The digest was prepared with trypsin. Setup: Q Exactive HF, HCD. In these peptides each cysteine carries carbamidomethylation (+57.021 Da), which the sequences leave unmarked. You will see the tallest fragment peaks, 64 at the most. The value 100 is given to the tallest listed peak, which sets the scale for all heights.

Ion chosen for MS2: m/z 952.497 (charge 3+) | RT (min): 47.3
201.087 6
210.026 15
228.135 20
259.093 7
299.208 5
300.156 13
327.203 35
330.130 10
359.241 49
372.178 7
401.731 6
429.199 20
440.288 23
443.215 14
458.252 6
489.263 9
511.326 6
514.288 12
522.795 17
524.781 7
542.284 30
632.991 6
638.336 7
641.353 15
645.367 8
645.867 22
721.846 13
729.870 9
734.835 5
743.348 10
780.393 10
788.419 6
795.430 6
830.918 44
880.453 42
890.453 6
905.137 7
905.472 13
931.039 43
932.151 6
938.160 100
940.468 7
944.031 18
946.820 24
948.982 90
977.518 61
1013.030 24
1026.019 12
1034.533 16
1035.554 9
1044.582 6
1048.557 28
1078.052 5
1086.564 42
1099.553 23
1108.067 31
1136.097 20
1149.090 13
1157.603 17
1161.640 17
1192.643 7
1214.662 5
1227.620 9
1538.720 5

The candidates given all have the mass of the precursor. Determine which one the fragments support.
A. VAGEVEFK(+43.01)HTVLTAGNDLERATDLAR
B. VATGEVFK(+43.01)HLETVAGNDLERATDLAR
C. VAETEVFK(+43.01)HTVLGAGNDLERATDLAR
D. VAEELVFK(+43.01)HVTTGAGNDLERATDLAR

VAEELVFK(+43.01)HVTTGAGNDLERATDLAR, option D. b and y ions matched: 6 for A, 4 for B, 6 for C and 17 for D.

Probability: 90%
Peak assignments: internal AE (201.087); internal EE (259.093); b3 (300.156); internal AEE (330.130); y3 (359.241); internal EEL (372.178); y7++ (401.731); b4 (429.199); internal AEEL (443.215); a5 (514.288); y9++ (522.795); b5 (542.284); b6 (641.353); y14++ (729.870); y15++ (780.393); b7 (788.419); y16++ (830.918); y17++ (880.453); y18-NH3++ (940.468); parent-NH3+++ (946.820); y18++ (948.982); y19-NH3++ (1026.019); y19++ (1034.533); y9 (1044.582); y20-NH3++ (1099.553); y20++ (1108.067); y21-NH3++ (1149.090); y21++ (1157.603)